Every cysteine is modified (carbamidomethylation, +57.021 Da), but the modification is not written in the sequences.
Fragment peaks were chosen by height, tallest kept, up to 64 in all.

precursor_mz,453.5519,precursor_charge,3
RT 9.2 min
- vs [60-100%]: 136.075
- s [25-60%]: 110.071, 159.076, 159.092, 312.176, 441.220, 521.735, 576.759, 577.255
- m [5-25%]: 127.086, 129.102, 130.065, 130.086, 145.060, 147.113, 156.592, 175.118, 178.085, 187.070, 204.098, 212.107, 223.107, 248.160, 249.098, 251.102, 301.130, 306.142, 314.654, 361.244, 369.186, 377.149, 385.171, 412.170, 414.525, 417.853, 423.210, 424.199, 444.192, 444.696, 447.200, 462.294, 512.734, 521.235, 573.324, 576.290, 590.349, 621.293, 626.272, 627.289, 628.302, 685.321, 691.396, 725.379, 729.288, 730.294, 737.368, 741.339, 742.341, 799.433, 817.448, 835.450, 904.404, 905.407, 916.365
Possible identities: {"YSGSEGSTQTLTK": "confident, 99%"}
Molecular formula: C56H91N15O24
Calculated monoisotopic mass: 1357.6361 Da
Precursor mass error: -1.7 ppm
Share of listed intensity explained: 26%
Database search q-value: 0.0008
From protein: Protein S100-P (S100P, P25815)
Precursor neutral mass: 1357.634 Da
Stretches of unproven order: Y1-S2, G3-E5, G6-S7
Peak assignments: 147.11 = y1, 248.16 = y2, 361.24 = y3, 462.29 = y4, 590.35 = y5, 691.40 = y6, 835.45 = y8, 251.10 = b2, 129.10 = y1-18, 130.09 = y1-17, 573.32 = y5-17, 377.15 = b4-18, 223.11 = a2, 136.08 = immonium Y
Probably co-isolated: DAQHYGGWEHR, 3+, precursor 452.53. Ions: 175.12 = y1, 187.07 = b2, 312.18 = y2, 441.22 = y3, 729.29 = b7, 741.34 = y6, 904.40 = y7

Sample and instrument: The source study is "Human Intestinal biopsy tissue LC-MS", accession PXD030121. The specimen is from Homo sapiens. Recorded for this sample: material: colon biopsy tissue; clinical group: severe ulcerative colitis; treatment: none (no infliximab history). The digest was prepared with trypsin. Fragmentation was carried out by HCD, with Orbitrap Exploris 480 as the instrument.